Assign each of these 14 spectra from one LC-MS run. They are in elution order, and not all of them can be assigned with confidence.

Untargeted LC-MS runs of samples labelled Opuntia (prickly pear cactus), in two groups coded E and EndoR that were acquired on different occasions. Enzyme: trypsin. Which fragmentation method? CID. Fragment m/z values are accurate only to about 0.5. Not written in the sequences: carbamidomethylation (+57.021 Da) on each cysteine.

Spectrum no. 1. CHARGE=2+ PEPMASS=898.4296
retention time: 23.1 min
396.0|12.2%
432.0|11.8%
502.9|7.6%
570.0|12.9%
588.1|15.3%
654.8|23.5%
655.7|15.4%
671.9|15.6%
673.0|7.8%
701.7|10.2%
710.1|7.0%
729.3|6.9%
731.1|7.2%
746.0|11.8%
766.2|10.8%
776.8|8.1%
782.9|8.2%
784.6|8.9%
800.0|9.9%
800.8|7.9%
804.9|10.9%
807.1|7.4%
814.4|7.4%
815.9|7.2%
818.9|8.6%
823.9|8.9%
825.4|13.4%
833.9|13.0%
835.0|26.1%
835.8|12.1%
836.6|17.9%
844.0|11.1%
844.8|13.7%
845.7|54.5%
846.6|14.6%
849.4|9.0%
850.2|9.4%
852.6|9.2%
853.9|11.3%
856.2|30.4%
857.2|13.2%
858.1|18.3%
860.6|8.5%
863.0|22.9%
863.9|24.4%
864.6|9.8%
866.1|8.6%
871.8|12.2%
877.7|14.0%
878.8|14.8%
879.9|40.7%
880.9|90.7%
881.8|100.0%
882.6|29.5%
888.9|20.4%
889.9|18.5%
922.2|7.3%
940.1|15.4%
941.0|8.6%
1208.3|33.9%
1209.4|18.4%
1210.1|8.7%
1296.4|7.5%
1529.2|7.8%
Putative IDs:
1. HEFSSPPSAPPKEEEK: toss-up, 60%
Marked peaks: 1208.3 [y11], 856.2 [y7], 1209.4 [y11 isotope], 940.1 [b9], 588.1 [b5], 825.4 [b15 2+], 857.2 [y7 isotope], 570.0 [b5-H2O], 396.0 [b3-H2O], 941.0 [b9 isotope], 922.2 [b9-H2O]

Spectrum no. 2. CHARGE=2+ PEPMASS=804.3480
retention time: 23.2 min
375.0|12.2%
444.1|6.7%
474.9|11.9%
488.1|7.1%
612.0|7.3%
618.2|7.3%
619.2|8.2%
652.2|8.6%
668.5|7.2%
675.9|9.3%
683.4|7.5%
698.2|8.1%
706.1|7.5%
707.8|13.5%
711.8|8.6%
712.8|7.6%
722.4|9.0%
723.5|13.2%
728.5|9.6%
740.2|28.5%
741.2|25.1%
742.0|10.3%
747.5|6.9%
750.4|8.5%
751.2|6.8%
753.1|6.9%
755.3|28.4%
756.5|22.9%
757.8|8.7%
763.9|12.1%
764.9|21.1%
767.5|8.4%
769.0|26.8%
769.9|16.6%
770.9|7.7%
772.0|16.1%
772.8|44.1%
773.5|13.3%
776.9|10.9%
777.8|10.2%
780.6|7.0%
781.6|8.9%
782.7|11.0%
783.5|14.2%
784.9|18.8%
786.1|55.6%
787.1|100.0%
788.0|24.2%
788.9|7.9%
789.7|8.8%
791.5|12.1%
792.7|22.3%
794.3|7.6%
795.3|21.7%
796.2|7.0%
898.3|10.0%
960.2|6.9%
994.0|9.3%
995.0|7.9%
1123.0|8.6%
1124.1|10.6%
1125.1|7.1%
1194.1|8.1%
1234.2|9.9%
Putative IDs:
1. EAAAAAEDDM(ox)EINNK: very likely, 90%
Mods: oxidation on M10
Bond coverage: 2 of 14
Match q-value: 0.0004
Residues the ladder does not order: E1-E11, N13-K15
Marked peaks: 795.3 [prec-H2O 2+], 375.0 [y3], 488.1 [y4]

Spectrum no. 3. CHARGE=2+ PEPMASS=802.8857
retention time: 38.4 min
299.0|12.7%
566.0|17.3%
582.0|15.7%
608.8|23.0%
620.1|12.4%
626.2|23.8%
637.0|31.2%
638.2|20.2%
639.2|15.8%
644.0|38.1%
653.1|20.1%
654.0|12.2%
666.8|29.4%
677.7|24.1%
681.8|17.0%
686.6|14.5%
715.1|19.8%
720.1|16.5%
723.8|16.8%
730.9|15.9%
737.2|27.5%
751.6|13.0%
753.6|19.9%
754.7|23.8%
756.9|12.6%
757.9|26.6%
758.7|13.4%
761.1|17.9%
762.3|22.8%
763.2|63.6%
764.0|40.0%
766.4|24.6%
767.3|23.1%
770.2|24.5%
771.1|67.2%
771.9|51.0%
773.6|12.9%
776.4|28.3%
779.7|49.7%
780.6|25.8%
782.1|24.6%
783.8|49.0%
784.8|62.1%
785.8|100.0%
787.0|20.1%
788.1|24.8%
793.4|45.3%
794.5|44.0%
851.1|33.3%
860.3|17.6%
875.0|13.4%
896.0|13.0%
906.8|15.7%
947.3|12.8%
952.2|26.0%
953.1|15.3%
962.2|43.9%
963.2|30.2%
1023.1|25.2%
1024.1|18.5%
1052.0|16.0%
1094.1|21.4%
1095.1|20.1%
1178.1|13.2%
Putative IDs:
1. YYIAAATDNM(ox)SLQK: very likely, 90%
Mods: oxidation on M10
Bond coverage: 4 of 13
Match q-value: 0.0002
Residues the ladder does not order: Y1-A4, D8-K14
Marked peaks: 793.4 [prec-H2O 2+], 851.1 [y7], 952.2 [y8], 1023.1 [y9], 1094.1 [y10], 653.1 [b6], 1024.1 [y9 isotope], 582.0 [b5], 953.1 [y8 isotope], 299.0 [a2]

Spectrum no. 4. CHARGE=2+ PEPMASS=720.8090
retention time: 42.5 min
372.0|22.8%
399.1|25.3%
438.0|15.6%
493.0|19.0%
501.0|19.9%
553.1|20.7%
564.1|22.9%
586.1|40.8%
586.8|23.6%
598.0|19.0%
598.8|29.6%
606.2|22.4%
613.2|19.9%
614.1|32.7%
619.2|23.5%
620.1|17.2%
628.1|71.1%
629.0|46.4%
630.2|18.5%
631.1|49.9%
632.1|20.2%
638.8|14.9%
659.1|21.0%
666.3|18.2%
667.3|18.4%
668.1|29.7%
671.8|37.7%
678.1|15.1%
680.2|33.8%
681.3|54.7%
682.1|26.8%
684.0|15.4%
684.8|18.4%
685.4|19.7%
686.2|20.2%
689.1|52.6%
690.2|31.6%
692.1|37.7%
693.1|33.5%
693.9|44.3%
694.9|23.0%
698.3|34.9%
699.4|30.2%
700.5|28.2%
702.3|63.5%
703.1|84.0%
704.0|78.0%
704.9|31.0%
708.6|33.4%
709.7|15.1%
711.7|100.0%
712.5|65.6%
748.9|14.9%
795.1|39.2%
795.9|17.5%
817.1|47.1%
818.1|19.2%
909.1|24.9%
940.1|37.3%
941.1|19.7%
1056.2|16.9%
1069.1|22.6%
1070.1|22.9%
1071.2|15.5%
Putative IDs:
1. NAWETM(ox)GPDFEK: very likely, 90%
Mods: oxidation on M6
Bond coverage: 3 of 11
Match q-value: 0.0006
Residues the ladder does not order: N1-W3, T5-M6, G7-K12
Marked peaks: 711.7 [prec-H2O 2+], 692.1 [y6], 940.1 [y8], 372.0 [b3], 941.1 [y8 isotope]

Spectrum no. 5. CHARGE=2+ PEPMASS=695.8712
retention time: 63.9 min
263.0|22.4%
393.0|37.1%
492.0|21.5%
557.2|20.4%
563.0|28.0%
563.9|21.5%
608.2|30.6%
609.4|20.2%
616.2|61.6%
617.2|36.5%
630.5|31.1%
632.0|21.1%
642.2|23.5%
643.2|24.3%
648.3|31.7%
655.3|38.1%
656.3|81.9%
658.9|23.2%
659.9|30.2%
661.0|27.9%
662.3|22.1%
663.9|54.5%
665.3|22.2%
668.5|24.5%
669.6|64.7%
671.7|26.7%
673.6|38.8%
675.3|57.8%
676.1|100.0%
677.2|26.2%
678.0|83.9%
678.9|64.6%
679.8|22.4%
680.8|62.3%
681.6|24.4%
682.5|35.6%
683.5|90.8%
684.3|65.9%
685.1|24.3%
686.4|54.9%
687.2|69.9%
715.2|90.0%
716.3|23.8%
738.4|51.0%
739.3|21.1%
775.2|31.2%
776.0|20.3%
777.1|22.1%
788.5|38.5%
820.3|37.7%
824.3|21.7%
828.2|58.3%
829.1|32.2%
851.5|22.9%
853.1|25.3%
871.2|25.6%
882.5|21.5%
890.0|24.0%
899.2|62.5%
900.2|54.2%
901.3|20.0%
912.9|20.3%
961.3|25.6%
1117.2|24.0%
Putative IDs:
1. NYDVAIVDNLVR: near certain, 99%
Mods: none
Bond coverage: 7 of 11
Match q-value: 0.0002
Residues the ladder does not order: N1-Y2, D8-L10, V11-R12
Marked peaks: 676.1 [b6], 715.2 [y6], 899.2 [y8], 616.2 [y5], 828.2 [y7], 686.4 [prec-H2O 2+], 393.0 [b3], 829.1 [y7 isotope], 775.2 [b7], 563.0 [b5], 677.2 [b6 isotope], 1117.2 [b10], 716.3 [y6 isotope], 492.0 [b4], 557.2 [y10 2+]

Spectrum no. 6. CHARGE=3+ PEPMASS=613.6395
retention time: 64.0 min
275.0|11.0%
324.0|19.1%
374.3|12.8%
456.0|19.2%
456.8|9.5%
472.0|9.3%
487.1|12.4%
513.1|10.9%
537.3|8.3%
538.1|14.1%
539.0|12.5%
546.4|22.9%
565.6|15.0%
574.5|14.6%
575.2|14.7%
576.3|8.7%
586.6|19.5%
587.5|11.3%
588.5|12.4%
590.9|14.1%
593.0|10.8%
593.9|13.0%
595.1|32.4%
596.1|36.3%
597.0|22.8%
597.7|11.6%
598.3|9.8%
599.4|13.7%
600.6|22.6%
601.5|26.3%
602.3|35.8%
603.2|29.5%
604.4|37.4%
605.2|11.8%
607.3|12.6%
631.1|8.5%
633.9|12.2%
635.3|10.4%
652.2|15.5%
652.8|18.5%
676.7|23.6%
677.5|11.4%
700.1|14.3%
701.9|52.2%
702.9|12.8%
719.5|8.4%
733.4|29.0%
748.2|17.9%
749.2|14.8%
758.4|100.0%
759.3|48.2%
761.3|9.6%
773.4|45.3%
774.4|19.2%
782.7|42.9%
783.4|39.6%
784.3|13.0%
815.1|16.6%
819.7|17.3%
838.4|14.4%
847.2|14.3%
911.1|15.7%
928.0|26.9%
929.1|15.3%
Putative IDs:
1. TPLMQEDIYNM(ox)LVQK: very likely, 90%
Mods: oxidation on M11
Bond coverage: 5 of 14
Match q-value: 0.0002
Residues the ladder does not order: T1-D7, I8-Y9, N10-L12
Marked peaks: 782.7 [b13 2+], 733.4 [b12 2+], 546.4 [b9 2+], 847.2 [b14 2+], 374.3 [y3], 275.0 [y2], 513.1 [y8 2+]

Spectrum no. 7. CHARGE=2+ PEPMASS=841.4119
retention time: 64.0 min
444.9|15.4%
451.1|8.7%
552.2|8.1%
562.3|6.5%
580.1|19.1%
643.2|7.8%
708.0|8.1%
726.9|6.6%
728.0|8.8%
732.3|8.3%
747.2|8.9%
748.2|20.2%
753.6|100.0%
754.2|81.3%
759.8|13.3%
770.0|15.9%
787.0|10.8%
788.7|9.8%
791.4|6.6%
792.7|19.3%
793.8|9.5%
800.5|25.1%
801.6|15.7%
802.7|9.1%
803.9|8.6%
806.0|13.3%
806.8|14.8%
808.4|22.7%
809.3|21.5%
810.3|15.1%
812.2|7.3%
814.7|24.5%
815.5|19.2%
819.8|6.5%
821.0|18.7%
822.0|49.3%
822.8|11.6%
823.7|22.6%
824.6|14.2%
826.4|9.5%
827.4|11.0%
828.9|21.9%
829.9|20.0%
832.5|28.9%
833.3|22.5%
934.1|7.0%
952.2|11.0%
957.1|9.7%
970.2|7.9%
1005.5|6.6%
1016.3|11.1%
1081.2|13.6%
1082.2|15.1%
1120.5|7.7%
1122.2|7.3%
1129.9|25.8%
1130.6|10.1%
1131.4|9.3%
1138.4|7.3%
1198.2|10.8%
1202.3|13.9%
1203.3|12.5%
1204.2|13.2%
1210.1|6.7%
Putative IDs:
1. VSLATEFM(ox)YNYLSK: very likely, 90%
Mods: oxidation on M8
Bond coverage: 0 of 13
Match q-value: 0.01
Residues the ladder does not order: V1-K14
Marked peaks: 832.5 [prec-H2O 2+]

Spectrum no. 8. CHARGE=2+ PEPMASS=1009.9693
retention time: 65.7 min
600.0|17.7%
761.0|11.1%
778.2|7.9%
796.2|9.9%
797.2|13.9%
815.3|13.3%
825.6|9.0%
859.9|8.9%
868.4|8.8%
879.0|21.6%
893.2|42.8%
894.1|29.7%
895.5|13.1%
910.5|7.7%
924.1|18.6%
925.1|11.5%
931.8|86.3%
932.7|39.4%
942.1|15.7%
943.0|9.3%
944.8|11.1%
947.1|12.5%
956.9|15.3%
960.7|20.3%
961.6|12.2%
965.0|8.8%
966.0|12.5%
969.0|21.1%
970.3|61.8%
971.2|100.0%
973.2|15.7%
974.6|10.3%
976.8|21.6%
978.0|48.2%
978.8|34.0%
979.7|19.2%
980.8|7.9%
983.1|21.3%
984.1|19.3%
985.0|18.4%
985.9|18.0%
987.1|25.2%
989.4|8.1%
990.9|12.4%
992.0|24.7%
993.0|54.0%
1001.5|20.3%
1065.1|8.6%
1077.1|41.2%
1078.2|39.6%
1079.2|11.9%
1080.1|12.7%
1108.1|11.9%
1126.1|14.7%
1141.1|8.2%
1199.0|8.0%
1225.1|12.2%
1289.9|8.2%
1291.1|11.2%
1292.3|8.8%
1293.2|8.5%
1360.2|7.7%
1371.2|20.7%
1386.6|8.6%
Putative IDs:
1. SGLGGFEFM(ox)PSPPPTYYR: very likely, 90%
Mods: oxidation on M9
Bond coverage: 4 of 17
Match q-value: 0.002
Residues the ladder does not order: S1-E7, F8-M9, P10-S11, P13-R18
Marked peaks: 893.2 [y7], 1077.1 [y9], 894.1 [y7 isotope], 1371.2 [y11], 924.1 [b9-H2O], 942.1 [b9], 1126.1 [b11], 1108.1 [b11-H2O], 925.1 [b9-H2O isotope], 796.2 [y6], 943.0 [b9 isotope], 778.2 [y6-H2O]

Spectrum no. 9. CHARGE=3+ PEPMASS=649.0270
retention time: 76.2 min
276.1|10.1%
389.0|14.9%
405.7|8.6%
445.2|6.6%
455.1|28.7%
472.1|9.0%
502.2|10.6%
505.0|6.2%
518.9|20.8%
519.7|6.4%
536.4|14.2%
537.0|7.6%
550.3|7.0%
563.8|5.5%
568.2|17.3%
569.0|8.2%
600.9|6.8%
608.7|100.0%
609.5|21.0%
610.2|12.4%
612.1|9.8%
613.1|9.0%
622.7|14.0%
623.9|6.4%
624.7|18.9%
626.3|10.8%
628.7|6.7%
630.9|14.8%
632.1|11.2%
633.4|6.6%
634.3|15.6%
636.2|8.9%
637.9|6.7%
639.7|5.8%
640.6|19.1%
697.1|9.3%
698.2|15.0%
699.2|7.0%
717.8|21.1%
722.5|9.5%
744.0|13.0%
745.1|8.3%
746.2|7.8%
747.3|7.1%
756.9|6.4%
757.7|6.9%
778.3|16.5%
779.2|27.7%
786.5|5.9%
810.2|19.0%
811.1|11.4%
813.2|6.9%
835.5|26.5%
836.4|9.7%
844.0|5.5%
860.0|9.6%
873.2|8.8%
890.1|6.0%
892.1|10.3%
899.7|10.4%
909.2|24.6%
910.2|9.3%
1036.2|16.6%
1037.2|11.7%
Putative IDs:
1. VQNELLLVYENQLLEK: near certain, 99%
Mods: none
Bond coverage: 8 of 15
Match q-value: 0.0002
Residues the ladder does not order: V1-L6, E10-Q12
Marked peaks: 455.1 [b8 2+], 779.2 [b13 2+], 835.5 [b14 2+], 810.2 [b7], 624.7 [y10 2+], 568.2 [y9 2+], 1036.2 [y8], 389.0 [y3], 1037.2 [y8 isotope], 811.1 [b7 isotope], 502.2 [y4], 899.7 [b15 2+], 612.1 [y5-H2O], 697.1 [b6], 873.2 [y7]

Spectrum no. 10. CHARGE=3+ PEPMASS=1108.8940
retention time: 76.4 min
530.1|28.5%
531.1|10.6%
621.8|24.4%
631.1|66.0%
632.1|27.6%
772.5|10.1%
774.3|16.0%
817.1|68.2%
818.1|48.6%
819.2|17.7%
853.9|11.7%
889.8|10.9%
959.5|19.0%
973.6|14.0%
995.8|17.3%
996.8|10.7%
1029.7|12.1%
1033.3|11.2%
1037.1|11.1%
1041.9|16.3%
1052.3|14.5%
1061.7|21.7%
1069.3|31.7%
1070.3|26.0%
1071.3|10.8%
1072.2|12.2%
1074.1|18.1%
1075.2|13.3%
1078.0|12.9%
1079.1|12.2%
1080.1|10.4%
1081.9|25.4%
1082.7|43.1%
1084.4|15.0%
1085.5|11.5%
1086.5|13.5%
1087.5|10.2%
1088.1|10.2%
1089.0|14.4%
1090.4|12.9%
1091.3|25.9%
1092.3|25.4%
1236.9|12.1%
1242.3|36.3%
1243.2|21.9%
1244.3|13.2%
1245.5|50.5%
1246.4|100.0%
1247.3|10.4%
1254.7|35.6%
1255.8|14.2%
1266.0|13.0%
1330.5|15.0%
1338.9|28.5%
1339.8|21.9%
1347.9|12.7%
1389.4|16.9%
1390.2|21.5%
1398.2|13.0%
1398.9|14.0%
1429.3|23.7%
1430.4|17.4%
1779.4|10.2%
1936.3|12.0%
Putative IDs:
1. LINEPVEGEGNLLSQLASAM(ox)PQTVSVTPEER: very likely, 90%
Mods: oxidation on M20
Bond coverage: 12 of 30
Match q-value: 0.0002
Residues the ladder does not order: L1-V6, E9-L13, S14-L16, S18-A19, Q22-V24, S25-V26, P28-R31
Marked peaks: 817.1 [y7], 631.1 [y5], 1245.5 [b24-H2O 2+], 1242.3 [y11], 1254.7 [b24 2+], 530.1 [y4], 632.1 [y5 isotope], 621.8 [y11 2+], 1243.2 [y11 isotope], 959.5 [b19-H2O 2+], 1389.4 [y12], 1041.9 [b20 2+], 774.3 [y14 2+], 1330.5 [y25 2+], 973.6 [y18 2+], 1266.0 [y24 2+], 1398.2 [b27 2+], 1078.0 [y20-H2O 2+], 1090.4 [b21 2+], 1347.9 [b26 2+], 1236.9 [y23 2+], 853.9 [b16 2+], 889.8 [b17 2+], 531.1 [y4 isotope]

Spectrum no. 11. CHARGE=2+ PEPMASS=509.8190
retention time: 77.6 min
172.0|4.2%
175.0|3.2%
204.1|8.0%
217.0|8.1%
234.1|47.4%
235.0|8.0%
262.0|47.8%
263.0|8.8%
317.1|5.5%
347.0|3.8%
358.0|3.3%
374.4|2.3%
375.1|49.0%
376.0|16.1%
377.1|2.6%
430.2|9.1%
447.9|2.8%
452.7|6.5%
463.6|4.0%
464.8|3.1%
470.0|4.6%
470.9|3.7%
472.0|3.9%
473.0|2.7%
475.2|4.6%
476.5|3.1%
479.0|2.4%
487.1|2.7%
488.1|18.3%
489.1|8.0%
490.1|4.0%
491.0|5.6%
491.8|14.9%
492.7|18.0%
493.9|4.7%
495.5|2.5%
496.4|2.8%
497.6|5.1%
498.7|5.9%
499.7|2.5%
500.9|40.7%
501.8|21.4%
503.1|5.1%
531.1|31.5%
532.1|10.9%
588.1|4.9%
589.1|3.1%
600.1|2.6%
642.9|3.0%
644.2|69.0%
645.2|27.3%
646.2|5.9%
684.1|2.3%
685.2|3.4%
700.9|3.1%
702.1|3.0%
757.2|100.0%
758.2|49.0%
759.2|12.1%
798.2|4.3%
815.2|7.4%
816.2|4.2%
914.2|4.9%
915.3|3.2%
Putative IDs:
1. NFLLTLLGK: near certain, 99%
Mods: none
Bond coverage: 6 of 8
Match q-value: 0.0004
Residues the ladder does not order: N1-F2, G8-K9
Marked peaks: 757.2 [y7], 644.2 [y6], 375.1 [b3], 758.2 [y7 isotope], 262.0 [b2], 234.1 [a2], 500.9 [prec-H2O 2+], 531.1 [y5], 645.2 [y6 isotope], 488.1 [b4], 376.0 [b3 isotope], 532.1 [y5 isotope], 430.2 [y4], 204.1 [y2], 489.1 [b4 isotope], 317.1 [y3], 470.0 [b4-H2O], 798.2 [b7-NH3], 347.0 [a3], 685.2 [b6-NH3], 358.0 [b3-NH3], 684.1 [b6-H2O]

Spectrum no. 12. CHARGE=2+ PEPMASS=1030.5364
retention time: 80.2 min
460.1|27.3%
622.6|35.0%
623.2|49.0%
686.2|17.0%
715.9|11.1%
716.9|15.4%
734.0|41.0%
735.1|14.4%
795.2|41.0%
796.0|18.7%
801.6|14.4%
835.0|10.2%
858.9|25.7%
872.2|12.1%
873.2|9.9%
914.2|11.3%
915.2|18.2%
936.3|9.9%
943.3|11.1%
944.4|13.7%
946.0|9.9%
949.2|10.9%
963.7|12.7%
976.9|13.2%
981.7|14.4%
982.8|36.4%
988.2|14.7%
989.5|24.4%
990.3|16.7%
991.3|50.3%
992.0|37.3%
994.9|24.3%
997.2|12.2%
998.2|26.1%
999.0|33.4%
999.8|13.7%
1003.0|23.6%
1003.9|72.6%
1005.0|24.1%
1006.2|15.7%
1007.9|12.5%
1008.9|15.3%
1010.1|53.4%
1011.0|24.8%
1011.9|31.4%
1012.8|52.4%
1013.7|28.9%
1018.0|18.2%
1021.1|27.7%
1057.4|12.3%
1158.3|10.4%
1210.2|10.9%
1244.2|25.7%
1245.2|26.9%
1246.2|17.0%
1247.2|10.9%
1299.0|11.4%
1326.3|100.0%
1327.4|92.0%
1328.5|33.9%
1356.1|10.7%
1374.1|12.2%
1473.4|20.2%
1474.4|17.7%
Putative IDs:
1. DDIDQM(ox)PATNASVLISILK: near certain, 99%
Mods: oxidation on M6
Bond coverage: 9 of 18
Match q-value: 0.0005
Residues the ladder does not order: D1-I3, D4-Q5, P7-A8, S12-V13, S16-K19
Marked peaks: 1326.3 [y13], 1327.4 [y13 isotope], 734.0 [b6], 1021.1 [prec-H2O 2+], 460.1 [y4], 858.9 [y16 2+], 1003.0 [b9], 1473.4 [y14], 1474.4 [y14 isotope], 686.2 [y6], 716.9 [b6-NH3], 735.1 [b6 isotope], 1057.4 [y10], 872.2 [y8], 715.9 [b6-H2O], 943.3 [y9], 1158.3 [y11]

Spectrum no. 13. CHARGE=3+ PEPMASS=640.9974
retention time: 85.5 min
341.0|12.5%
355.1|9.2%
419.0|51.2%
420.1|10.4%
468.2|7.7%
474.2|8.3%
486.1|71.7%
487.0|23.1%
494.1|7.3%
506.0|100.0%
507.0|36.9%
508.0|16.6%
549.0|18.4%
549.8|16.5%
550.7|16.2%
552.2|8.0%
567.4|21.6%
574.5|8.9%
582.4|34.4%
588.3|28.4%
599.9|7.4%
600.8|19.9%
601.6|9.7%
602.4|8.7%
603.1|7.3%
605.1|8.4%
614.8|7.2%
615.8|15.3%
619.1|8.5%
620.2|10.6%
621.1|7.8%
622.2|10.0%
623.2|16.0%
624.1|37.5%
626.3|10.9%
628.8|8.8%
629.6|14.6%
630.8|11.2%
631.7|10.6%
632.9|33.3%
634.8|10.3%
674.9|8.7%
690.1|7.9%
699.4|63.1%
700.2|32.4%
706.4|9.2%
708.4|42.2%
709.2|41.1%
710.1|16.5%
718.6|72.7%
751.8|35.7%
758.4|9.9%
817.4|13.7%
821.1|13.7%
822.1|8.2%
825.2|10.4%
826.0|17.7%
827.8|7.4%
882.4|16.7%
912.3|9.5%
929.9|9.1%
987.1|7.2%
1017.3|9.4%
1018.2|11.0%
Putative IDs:
1. SALDVSPFGLIDSLSPM(ox)R: near certain, 99%
Mods: oxidation on M17
Bond coverage: 10 of 17
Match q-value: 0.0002
Residues the ladder does not order: S1-L3, D4-V5, G9-L10, D12-S13, P16-R18
Marked peaks: 506.0 [y4], 718.6 [y13 2+], 486.1 [b5], 699.4 [b14-H2O 2+], 419.0 [y3], 708.4 [b14 2+], 507.0 [y4 isotope], 751.8 [b15 2+], 487.0 [b5 isotope], 817.4 [b8], 821.1 [y7], 626.3 [y11 2+], 420.1 [y3 isotope], 825.2 [y15 2+], 674.9 [y12 2+], 619.1 [y5], 822.1 [y7 isotope], 494.1 [b10 2+], 987.1 [b10]

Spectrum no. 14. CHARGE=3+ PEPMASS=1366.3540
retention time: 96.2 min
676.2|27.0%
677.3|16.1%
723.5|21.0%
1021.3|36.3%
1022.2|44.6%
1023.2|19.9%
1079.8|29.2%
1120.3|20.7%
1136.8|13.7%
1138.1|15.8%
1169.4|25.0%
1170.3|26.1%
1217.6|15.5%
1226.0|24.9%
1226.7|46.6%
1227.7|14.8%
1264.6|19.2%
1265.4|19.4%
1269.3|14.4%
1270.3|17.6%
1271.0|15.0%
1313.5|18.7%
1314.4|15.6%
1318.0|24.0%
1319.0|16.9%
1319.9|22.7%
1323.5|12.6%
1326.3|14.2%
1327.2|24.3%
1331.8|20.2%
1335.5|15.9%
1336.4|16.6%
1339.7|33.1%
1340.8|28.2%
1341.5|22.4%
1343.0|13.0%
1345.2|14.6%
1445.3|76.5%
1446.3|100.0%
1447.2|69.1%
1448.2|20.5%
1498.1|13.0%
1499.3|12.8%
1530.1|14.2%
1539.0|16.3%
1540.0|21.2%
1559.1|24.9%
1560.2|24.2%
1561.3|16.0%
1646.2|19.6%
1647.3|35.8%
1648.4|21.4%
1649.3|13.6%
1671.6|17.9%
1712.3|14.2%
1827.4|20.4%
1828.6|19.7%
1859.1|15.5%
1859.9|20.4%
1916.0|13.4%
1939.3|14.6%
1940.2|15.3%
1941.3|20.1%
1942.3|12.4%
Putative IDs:
1. GPIQLSYNYNYGQAGEALGLDLLSNPDLVETDPVVSFK: toss-up, 60%
Marked peaks: 1445.3 [y13], 1021.3 [y9], 1079.8 [y20 2+], 676.2 [y6], 1169.4 [b22 2+], 1226.0 [b23 2+], 1120.3 [y10], 1264.6 [y24 2+], 1313.5 [b11], 1539.0 [b29 2+], 1314.4 [b11 isotope], 1859.1 [b35 2+], 1269.3 [b24 2+]